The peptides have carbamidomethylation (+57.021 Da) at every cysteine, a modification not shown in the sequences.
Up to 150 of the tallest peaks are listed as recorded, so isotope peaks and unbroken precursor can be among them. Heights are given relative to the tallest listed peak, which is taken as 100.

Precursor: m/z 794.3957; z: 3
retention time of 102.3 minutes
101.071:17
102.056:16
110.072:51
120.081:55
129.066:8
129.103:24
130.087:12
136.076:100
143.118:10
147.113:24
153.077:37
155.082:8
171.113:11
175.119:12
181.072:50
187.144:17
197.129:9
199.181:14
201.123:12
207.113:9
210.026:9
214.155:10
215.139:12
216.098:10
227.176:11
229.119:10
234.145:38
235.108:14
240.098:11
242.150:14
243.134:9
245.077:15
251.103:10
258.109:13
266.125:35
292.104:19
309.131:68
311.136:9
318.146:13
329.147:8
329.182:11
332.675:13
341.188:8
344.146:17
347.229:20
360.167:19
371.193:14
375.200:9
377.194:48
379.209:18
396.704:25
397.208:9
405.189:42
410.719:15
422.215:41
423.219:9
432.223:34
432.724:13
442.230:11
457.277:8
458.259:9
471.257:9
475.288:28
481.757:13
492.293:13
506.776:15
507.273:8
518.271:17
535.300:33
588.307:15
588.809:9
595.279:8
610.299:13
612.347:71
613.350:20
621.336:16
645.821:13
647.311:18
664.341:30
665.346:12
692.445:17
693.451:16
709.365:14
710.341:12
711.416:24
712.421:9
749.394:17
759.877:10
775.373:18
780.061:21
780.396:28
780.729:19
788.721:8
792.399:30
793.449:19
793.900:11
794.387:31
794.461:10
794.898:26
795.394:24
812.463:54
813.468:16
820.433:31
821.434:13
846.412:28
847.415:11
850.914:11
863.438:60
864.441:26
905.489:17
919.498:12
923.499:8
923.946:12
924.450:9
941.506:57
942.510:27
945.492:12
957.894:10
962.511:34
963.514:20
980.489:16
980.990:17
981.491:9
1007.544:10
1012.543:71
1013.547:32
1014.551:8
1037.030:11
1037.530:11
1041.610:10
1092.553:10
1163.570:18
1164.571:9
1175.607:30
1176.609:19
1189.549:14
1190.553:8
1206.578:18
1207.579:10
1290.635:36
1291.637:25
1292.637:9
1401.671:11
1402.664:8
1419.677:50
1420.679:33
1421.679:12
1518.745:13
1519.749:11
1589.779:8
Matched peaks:
  101.07 immonium Q
  102.06 immonium E
  110.07 immonium H
  129.10 y1-H2O
  130.09 y1-NH3
  136.08 immonium Y
  143.12 int. AV-CO
  147.11 y1
  153.08 a1
  171.11 int. AV
  181.07 b1
  199.18 int. IL-CO
  201.12 int. TV
  207.11 int. YA-CO
  214.16 int. QI-CO
  215.14 int. LE-CO
  227.18 int. IL
  229.12 int. VE
  234.15 y2
  235.11 int. YA
  240.10 int. EQ-H2O
  242.15 int. QI
  243.13 int. LE
  245.08 int. ED
  258.11 int. EQ
  266.13 int. HQ
  292.10 b2-NH3
  309.13 b2
  311.14 int. EQA-H2O
  329.15 int. EQA
  329.18 int. QLS
  332.68 b5²⁺
  344.15 int. VED
  347.23 y3
  371.19 int. LEQ
  379.21 int. HQL
  396.70 b6²⁺
  397.21 b6²⁺ 13C
  405.19 b3-NH3
  422.22 b3
  423.22 b3 13C
  432.22 b7²⁺
  432.72 b7²⁺ 13C
  442.23 int. LEQA
  457.28 y4-H2O
  458.26 y4-NH3
  471.26 y8²⁺
  475.29 y4
  481.76 b8²⁺
  506.78 y9²⁺
  507.27 y9²⁺ 13C
  518.27 b4-NH3
  535.30 b4
  588.31 y10²⁺
  588.81 y10²⁺ 13C
  595.28 b10-NH3²⁺
  612.35 y5
  613.35 y5 13C
  645.82 y11²⁺
  647.31 b5-NH3
  664.34 b5
  665.35 b5 13C
  710.34 y12²⁺
  711.42 y6
  712.42 y6 13C
  759.88 y13²⁺
  775.37 b6-NH3
  788.72 precursor-NH3³⁺
  792.40 b6
  812.46 y7
  813.47 y7 13C
  846.41 b7-NH3
  847.42 b7-NH3 13C
  850.91 y15-NH3²⁺
  863.44 b7
  864.44 b7 13C
  923.50 y8-H2O
  923.95 y16²⁺
  924.45 y16²⁺ 13C
  941.51 y8
  942.51 y8 13C
  962.51 b8
  963.51 b8 13C
  980.49 y17²⁺
  980.99 y17²⁺ 13C
  981.49 y17²⁺ 13C2
  1012.54 y9
  1013.55 y9 13C
  1014.55 y9 13C2
  1037.03 y18²⁺
  1037.53 y18²⁺ 13C
  1092.55 y19-NH3²⁺
  1175.61 y10
  1176.61 y10 13C
  1189.55 b10-NH3
  1190.55 b10-NH3 13C
  1206.58 b10
  1207.58 b10 13C
  1290.64 y11
  1291.64 y11 13C
  1292.64 y11 13C2
  1401.67 y12-H2O
  1402.66 y12-H2O 13C
  1419.68 y12
  1420.68 y12 13C
  1421.68 y12 13C2
  1518.75 y13
  1519.75 y13 13C
  1589.78 y14
Call: [Carbamyl]-HQILEQAVEDYAETVHQLSK
Reliability: very high
Other contenders: none close
Modified residues: carbamylation on the N-terminus
Molecular formula: C103H161N29O36
Theoretical neutral mass: 2380.1659 Da
Backbone bonds with an ion: 19 of 19
Species: Homo sapiens
Order taken from the database: none

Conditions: Derived from Homo sapiens. Sample conditions: material: kidney tissue; method: LC-MS/MS, Q Exactive HF. Digestion: trypsin. Fragmentation by HCD.